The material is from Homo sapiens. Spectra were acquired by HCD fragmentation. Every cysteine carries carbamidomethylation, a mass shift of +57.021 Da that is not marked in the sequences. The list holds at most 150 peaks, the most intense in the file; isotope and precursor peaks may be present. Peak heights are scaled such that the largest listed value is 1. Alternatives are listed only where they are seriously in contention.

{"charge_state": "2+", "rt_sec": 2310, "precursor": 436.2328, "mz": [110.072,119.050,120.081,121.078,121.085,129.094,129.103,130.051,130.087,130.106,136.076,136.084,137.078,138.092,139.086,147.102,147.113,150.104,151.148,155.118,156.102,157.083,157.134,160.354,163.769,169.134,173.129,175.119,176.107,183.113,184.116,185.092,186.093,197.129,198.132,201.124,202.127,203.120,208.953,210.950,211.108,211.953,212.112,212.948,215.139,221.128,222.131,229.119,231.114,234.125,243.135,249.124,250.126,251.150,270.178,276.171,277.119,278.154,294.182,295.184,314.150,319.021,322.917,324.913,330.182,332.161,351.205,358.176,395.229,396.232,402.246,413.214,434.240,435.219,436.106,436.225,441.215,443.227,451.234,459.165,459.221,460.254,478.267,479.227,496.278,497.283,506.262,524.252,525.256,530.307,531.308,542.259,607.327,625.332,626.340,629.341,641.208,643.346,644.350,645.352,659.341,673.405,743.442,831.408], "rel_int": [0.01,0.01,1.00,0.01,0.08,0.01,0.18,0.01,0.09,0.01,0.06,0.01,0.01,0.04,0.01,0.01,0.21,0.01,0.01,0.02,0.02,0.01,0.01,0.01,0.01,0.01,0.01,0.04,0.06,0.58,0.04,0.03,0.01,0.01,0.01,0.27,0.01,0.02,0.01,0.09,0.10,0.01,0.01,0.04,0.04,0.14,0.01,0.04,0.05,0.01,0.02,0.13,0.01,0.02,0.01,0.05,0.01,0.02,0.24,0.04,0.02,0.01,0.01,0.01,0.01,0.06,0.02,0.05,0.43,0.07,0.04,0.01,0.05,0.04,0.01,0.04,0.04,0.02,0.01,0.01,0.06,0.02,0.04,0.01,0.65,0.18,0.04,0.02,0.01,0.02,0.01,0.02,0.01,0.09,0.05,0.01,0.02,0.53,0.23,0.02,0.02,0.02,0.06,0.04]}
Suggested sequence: EVFTTFK (almost certain, 99%)
Mods: none
Calculated monoisotopic mass: 870.4487 Da
Mass error: +2.7 ppm
Cleavages seen: 5 of 6
From protein: Alpha-taxilin (TXLNA, P40222)
Organism: Homo sapiens
Fragment assignments: immonium F at 120.081 | immonium F iso1 at 121.085 | y1-H2O at 129.103 | y1-NH3 at 130.087 | y1-H2O iso1 at 130.106 | y1 at 147.113 | a2 at 201.124 | a2 iso1 at 202.127 | b2-H2O at 211.108 | b2-H2O iso1 at 212.112 | FT-CO internal at 221.128 | FT-CO internal iso1 at 222.131 | b2 at 229.119 | FT-H2O internal at 231.114 | FT internal at 249.124 | FT internal iso1 at 250.126 | y2-H2O at 276.171 | y2 at 294.182 | y2 iso1 at 295.184 | b3-H2O at 358.176 | y3 at 395.229 | y3 iso1 at 396.232 | b4-H2O at 459.221 | y4-H2O at 478.267 | y4 at 496.278 | y4 iso1 at 497.283 | y5-H2O at 625.332 | y5-H2O iso1 at 626.340 | y5 at 643.346 | y5 iso1 at 644.350 | y5 iso2 at 645.352